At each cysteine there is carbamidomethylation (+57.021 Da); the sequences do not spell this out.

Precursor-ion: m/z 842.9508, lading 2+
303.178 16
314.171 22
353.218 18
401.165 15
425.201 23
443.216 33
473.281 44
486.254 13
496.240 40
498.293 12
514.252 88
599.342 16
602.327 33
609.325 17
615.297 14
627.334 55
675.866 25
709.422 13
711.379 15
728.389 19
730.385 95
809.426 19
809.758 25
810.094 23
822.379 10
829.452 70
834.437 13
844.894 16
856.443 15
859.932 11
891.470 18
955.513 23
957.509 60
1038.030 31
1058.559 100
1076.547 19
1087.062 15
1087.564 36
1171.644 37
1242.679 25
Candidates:
* EALEAITQVQEGLQR: firm
Calculated mass: 1683.8792 Da | Precursor error: +4.7 ppm | Intensity explained: 72% | Neutral mass: 1683.887 Da
Peak labels: 303.178 (y2) | 314.171 (b3) | 425.201 (b4-H2O) | 443.216 (b4) | 473.281 (y4) | 486.254 (a5) | 496.240 (b5-H2O) | 514.252 (b5) | 599.342 (a6) | 602.327 (y5) | 609.325 (b6-H2O) | 627.334 (b6) | 728.389 (b7) | 730.385 (y6) | 829.452 (y7) | 834.437 (p-NH3++) | 856.443 (b8) | 955.513 (b9) | 957.509 (y8) | 1058.559 (y9) | 1171.644 (y10) | 1242.679 (y11)

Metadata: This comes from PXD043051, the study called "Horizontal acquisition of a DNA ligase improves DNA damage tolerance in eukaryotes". This sample is of Adineta vaga origin. Sample details: material: whole animal soluble protein extract. Protease: trypsin. Spectra from timsTOF Pro.